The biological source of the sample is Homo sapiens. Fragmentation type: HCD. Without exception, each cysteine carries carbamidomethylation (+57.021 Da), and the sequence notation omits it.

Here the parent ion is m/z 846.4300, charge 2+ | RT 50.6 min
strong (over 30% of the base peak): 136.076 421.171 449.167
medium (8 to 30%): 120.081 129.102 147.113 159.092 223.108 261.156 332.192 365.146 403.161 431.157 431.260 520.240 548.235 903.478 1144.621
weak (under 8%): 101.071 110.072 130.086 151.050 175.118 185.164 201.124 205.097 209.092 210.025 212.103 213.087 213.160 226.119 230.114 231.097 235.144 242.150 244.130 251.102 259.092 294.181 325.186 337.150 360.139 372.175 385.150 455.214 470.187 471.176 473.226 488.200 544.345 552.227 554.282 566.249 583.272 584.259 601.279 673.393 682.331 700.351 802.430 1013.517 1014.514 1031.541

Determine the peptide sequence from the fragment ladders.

The precursor at m/z 846.4300, charge 2+, has a neutral mass of 1690.845 Da.

y ions, from the C-terminus, starting at water plus a proton (19.018):
y1 147.113: +128.095 = K
y2 261.156: +114.043 = N
y3 332.192: +71.036 = A
y4 431.260: +99.068 = V
y5 544.345: +113.085 = L/I
y6 673.393: +129.048 = E
y7 802.430: +129.037 = E
y8 903.478: +101.048 = T
y9 1031.541: +128.063 = Q
y10 1144.621: +113.080 = L/I
What remains between the final y ion and the whole peptide (MH+)? 547.23 = residues not identified by this step

The b ions, taken from the N-terminus, build up from a proton (1.007):
b? 449.167: +448.160 = residues not identified by this step
b? 548.235: +99.068 = V

Together the steps give [448.160 Da]VLQTEELVANK, with each open stretch written as its mass. Mass does not tell L from I, so L stands for either.

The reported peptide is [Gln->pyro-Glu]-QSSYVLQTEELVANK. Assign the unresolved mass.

- [Gln->pyro-Glu]-QSSY: calculated 448.159, observed 448.160
Calculated mass 1690.841 Da; observed 1690.845 Da.

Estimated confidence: confident
Assignments:
101.071,Imm-Q
129.102,y1-18
130.086,y1-17
136.076,Imm-Y
147.113,y1
185.164,int. VL-28
212.103,int. QT-18
213.087,int. TE-18
213.160,int. VL
223.108,int. SY-28
230.114,int. QT
231.097,int. TE
242.150,int. LQ
244.130,y2-17
251.102,int. SY
259.092,int. EE
261.156,y2
332.192,y3
360.139,int. TEE
372.175,int. EEL
421.171,a4
431.157,b4-18
431.260,y4
449.167,b4
473.226,int. TEEL
488.200,int. QTEE
520.240,a5
544.345,y5
548.235,b5
673.393,y6
802.430,y7
903.478,y8
1013.517,y9-18
1014.514,y9-17
1031.541,y9
1144.621,y10